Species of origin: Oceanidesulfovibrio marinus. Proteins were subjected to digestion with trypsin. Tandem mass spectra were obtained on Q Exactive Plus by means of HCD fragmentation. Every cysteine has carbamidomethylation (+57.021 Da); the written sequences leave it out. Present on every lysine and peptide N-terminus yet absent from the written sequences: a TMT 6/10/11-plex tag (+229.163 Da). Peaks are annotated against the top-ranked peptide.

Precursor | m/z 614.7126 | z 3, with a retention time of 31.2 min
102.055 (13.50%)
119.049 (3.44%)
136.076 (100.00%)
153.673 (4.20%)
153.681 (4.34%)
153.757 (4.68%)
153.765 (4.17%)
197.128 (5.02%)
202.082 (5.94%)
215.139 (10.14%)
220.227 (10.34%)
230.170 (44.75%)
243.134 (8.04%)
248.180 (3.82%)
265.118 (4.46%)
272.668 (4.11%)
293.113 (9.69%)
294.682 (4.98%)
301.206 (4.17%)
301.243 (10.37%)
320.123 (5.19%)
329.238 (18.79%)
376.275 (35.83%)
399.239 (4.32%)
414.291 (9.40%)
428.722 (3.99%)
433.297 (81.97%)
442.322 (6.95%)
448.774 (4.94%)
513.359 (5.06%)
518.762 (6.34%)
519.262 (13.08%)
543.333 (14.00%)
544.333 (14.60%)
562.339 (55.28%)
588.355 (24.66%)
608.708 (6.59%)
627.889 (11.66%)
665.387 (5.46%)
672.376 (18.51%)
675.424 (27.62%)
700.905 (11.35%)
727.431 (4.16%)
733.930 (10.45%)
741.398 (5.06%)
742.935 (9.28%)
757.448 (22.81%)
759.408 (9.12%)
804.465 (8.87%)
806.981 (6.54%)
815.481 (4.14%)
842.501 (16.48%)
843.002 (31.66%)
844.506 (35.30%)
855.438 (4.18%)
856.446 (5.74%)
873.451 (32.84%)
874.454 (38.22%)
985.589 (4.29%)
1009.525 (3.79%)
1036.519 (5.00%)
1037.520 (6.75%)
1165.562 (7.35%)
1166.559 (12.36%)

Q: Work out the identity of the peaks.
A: 376.275 y(1) +K; 588.355 y(3) +PD; 294.682 y(3)^2; 665.387 y(10)^2; 700.905 y(11)^2 +A; 757.448 y(12)^2 +L; 329.238 b(1) +V; 442.322 b(2) +L; 513.359 b(3) +A; 815.481 b(6) +SQS; 985.589 b(8) +VA; 627.889 b(10)^2 +LR; 733.930 b(12)^2 +PD; 727.431 y(4)-NH3; 301.243 a(1); 608.708 precursor-H2O^3; 230.170 whole tag

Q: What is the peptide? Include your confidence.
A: VLASQSVALRPDK
ID confidence: 99%
Probable second peptide in the scan: ALEESNYELEGK [z=3] - 414.291 b(2); 433.297 y(2); 543.333 b(3); 562.339 y(3); 672.376 b(4); 675.424 y(4); 759.408 b(5); 804.465 y(5); 873.451 b(6); 1036.519 b(7); 1165.562 b(8)